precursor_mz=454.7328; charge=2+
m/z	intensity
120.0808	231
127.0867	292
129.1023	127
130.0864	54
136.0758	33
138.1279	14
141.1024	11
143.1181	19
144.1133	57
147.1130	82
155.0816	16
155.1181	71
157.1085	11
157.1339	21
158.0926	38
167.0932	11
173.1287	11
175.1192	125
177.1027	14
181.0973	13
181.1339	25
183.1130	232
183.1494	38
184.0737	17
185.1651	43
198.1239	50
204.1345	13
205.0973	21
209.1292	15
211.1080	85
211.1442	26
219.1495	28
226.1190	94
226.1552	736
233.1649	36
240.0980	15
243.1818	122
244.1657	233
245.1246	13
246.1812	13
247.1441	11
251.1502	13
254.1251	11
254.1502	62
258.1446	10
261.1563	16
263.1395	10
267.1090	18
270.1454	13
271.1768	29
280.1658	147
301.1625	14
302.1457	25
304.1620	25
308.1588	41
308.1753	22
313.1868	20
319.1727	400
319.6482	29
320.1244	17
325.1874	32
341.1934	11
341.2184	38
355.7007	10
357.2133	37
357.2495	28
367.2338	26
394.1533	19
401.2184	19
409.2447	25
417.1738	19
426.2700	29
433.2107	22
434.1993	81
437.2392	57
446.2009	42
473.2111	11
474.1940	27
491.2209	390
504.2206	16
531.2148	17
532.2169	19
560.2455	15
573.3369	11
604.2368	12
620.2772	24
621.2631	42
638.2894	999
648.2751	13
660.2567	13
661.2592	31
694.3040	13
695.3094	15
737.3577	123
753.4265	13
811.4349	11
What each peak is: 175.1192 (y1); 319.1727 (y3); 434.1993 (y4); 491.2209 (y5); 638.2894 (y6); 319.6482 (y6^2); 737.3577 (y7); 271.1768 (b2); 157.1085 (y1-H2O); 158.0926 (y1-NH3); 245.1246 (y2-NH3); 301.1625 (y3-H2O); 302.1457 (y3-NH3); 417.1738 (y4-NH3); 473.2111 (y5-H2O); 474.1940 (y5-NH3); 620.2772 (y6-H2O); 621.2631 (y6-NH3); 254.1502 (b2-NH3); 401.2184 (b3-NH3); 144.1133 (a1); 243.1818 (a2); 177.1027 (int(FG-CO)); 205.0973 (int(FG)); 219.1495 (int(VF-CO)); 247.1441 (int(VF)); 320.1244 (int(FGD)); 120.0808 (Imm-F)
Possible sequences: {"(+43.01)-KVFGDGSR": 0.99}
Molecular formula: C38H61N13O13
Calculated monoisotopic mass: 907.4512 Da
Error: -0.1 ppm
Cleavages seen: 6 of 7
Species: Homo sapiens
Precursor neutral mass: 907.451 Da
Stretches of unproven order: G6-S7

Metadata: Sampled organism(s): Homo sapiens. Conditions of this sample: clinical group: histologically normal; time: fetal; material: brain; extract: basic reversed-phase peptide fractionation; method: basic reversed-phase fractionation, LTQ Orbitrap Elite; fraction: 20. Protein digestion was performed with trypsin. Dissociation method: HCD.